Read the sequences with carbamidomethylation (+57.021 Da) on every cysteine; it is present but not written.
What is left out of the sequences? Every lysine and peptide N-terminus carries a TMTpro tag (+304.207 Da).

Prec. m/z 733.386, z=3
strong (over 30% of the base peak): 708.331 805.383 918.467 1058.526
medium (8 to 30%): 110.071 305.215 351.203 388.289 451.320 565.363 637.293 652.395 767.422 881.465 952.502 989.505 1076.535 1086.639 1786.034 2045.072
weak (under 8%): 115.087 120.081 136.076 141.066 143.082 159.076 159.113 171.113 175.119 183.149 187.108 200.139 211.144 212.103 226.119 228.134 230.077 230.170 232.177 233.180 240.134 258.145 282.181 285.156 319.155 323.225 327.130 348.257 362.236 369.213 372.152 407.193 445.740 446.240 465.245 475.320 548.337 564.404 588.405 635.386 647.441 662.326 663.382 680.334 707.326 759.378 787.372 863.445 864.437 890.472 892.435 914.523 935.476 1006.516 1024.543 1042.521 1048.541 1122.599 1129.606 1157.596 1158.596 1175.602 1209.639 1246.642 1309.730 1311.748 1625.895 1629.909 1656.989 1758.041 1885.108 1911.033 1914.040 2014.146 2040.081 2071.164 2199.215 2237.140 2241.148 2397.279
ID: CGDAPLASVAANDSNK
Conf.: 99%
Runners-up: -
Mods: only the fixed ones
Matched intensity: 70%
Backbone bonds with an ion: 14 of 15
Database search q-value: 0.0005
From protein: RCG19966 (Tspyl4, F7EPM0)
Organism: Rattus norvegicus
Neutral mass: 2197.136 Da
Marked peaks:
| m/z | ion |
|---|---|
| 115.087 | internal AA-CO |
| 141.066 | internal AS-H2O |
| 143.082 | internal AA |
| 159.076 | internal AS |
| 159.113 | internal SV-CO |
| 171.113 | internal VA |
| 183.149 | internal PL-CO |
| 187.108 | internal SV |
| 211.144 | internal PL |
| 230.077 | internal ND |
| 240.134 | internal ASV-H2O |
| 258.145 | internal ASV |
| 282.181 | internal APL |
| 305.215 | tag ion |
| 369.213 | internal PLAS |
| 372.152 | internal AAND |
| 451.320 | y1 |
| 465.245 | b1 |
| 548.337 | y2-NH3 |
| 565.363 | y2 |
| 637.293 | b3 |
| 652.395 | y3 |
| 680.334 | a4 |
| 708.331 | b4 |
| 767.422 | y4 |
| 787.372 | b5-H2O |
| 805.383 | b5 |
| 864.437 | y5-NH3 |
| 881.465 | y5 |
| 890.472 | a6 |
| 918.467 | b6 |
| 935.476 | y6-NH3 |
| 952.502 | y6 |
| 989.505 | b7 |
| 1006.516 | y7-NH3 |
| 1048.541 | a8 |
| 1058.526 | b8-H2O |
| 1076.535 | b8 |
| 1122.599 | y8 |
| 1157.596 | b9-H2O |
| 1175.602 | b9 |
| 1209.639 | y9 |
| 1246.642 | b10 |

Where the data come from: The sample material stems from Rattus norvegicus. Sample details: material: hippocampus; time: young adult (8 weeks old at start); tmt mix: ethanol gavage and water gavage rats; fraction: 21. Proteolysis was carried out with trypsin. MS/MS acquired on Q Exactive HF.